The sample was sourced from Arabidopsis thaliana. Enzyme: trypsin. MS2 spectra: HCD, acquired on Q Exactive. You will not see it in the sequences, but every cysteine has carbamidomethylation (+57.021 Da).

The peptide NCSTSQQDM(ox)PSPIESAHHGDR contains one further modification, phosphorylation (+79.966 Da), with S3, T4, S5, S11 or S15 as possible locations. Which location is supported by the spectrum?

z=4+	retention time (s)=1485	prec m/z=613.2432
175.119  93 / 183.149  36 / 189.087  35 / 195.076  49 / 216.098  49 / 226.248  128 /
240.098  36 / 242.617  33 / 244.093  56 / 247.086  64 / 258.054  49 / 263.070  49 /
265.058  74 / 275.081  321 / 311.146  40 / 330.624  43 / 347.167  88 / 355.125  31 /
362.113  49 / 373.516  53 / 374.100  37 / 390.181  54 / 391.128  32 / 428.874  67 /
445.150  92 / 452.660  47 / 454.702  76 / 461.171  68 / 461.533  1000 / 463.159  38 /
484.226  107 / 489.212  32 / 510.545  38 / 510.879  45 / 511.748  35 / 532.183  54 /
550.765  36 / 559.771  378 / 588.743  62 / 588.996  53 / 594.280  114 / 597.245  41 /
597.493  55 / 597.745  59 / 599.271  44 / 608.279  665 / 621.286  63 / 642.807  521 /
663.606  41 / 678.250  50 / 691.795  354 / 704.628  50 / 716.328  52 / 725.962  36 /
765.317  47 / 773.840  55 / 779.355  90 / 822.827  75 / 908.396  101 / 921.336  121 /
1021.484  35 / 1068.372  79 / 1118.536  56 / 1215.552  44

Ion(s) y10++ at 559.771, y7 at 779.355 and y8 at 908.396: match for S11, no match for S15. Modification at S11 explains y12+++ at 461.533, y12++ at 691.795 and b8 at 921.336; modification at S5 does not. Placement on S11 fits y12+++ at 461.533, y12++ at 691.795 and b8 at 921.336; placement on T4 does not. Site assignment: S11 (NCSTSQQDM(ox)PS(ph)PIESAHHGDR).

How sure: near certain
Interpreted peaks:
175.12 → y1
347.17 → y3
484.23 → y4
242.62 → y4++
621.29 → y5
311.15 → y5++
779.36 → y7
390.18 → y7++
908.40 → y8
454.70 → y8++
1021.48 → y9
1118.54 → y10
559.77 → y10++
373.52 → y10+++
691.80 → y12++
461.53 → y12+++
765.32 → y13++
510.55 → y13+++
822.83 → y14++
725.96 → y19+++
275.08 → b2
362.11 → b3
463.16 → b4
678.25 → b6
921.34 → b8
1068.37 → b9
550.77 → y10-H2O++
594.28 → y11-H3PO4++
642.81 → y12-H3PO4++
716.33 → y13-H3PO4++
773.84 → y14-H3PO4++
258.05 → b2-NH3
445.15 → b4-H2O
532.18 → b5-H2O
247.09 → a2
588.74 → prec-H3PO4++++
597.25 → prec-CH4SO++++
189.09 → int. ST
216.10 → int. SQ
244.09 → int. QD
263.07 → int. DM(ox)
265.06 → int. PS(ph)
391.13 → int. QDM(ox)
510.88 → y13+++ iso1
589.00 → prec-H3PO4++++ iso1
597.49 → prec-CH4SO++++ iso1
597.75 → prec-CH4SO++++ iso2